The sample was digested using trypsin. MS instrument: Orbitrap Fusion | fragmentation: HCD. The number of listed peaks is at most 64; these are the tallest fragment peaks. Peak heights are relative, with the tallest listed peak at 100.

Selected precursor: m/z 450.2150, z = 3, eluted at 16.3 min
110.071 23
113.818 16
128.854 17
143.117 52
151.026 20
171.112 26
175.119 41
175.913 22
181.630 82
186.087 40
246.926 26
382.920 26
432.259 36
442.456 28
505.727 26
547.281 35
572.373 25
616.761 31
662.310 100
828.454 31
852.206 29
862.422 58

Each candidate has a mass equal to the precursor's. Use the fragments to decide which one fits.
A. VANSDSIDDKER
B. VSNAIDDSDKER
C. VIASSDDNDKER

(A)
How many b and y ions does each candidate match? 6 for A, 3 for B and 3 for C.

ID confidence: confident, 99%
Ions assigned: y5 (662.310); y7 (862.422); a2 (143.117); y1 (175.119); internal-AN (186.087); y3 (432.259); y4 (547.281); y11-NH3^2 (616.761); b2 (171.112)